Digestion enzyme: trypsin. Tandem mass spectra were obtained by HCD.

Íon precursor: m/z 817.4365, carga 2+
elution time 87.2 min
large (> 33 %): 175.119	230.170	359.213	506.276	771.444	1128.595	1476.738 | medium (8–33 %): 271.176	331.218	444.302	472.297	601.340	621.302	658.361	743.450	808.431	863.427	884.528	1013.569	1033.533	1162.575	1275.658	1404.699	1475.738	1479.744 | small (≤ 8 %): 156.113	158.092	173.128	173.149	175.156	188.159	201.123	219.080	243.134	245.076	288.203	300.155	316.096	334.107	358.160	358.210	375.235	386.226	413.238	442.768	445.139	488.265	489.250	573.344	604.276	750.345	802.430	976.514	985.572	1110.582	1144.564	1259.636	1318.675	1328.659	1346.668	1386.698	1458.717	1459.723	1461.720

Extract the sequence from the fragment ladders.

Converting the precursor at m/z 817.4365 (2+) to neutral mass gives 1632.858 Da.

y series | from C-terminus | start H2O + H+ (19.018):
y1 175.119: +156.101 = R
y2 288.203: +113.084 = L/I
y3 375.235: +87.032 = S
y4 506.276: +131.041 = M
y5 621.302: +115.026 = D
y6 750.345: +129.043 = E
y7 863.427: +113.082 = L/I
y8 976.514: +113.087 = L/I
y9 1033.533: +57.019 = G
y10 1162.575: +129.042 = E
y11 1275.658: +113.083 = L/I
Taking the last y ion from MH+ leaves 358.21 = E with the terminal +229.16

From the N-terminus, the b series, with one proton (1.007) as its origin:
b1 359.213: +358.206 = E with the terminal +229.16
b2 472.297: +113.084 = L/I
b3 601.340: +129.043 = E
b4 658.361: +57.021 = G
b5 771.444: +113.083 = L/I
b6 884.528: +113.084 = L/I
b7 1013.569: +129.041 = E
b8 1128.595: +115.026 = D
b9 1259.636: +131.041 = M
b10 1346.668: +87.032 = S
From the end of the b ladder to the whole peptide (MH+, less water): 269.19 = a gap consistent with L/I + R

This spectrum was matched to [TMT6plex]-ELEGLLEDMSIR, which has a computed mass of 1632.860 Da. Telling L from I takes more than these masses.

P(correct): 99%
Assigned peaks: y1 (175.12), y2 (288.20), y3 (375.24), y4 (506.28), y5 (621.30), y6 (750.35), y7 (863.43), y8 (976.51), y9 (1033.53), y10 (1162.58), y11 (1275.66), b1 (359.21), b2 (472.30), b3 (601.34), b4 (658.36), b5 (771.44), b6 (884.53), b7 (1013.57), b8 (1128.60), b9 (1259.64), b10 (1346.67), y1-NH3 (158.09), y2-NH3 (271.18), y3-NH3 (358.21), y4-H2O (488.27), y4-NH3 (489.25), y5-NH3 (604.28), y10-H2O (1144.56), b8-H2O (1110.58), b10-H2O (1328.66), a1 (331.22), a2 (444.30), a3 (573.34), a5 (743.45), a7 (985.57), a10 (1318.68), parent-H2O(2+) (808.43), internal SI-CO (173.13), internal SI (201.12), internal MS (219.08), internal LE (243.13), internal ED (245.08), internal LEG (300.16), internal DMS-H2O (316.10), internal DMS (334.11), internal LED (358.16), internal LEGL (413.24), cleaved tag (230.17)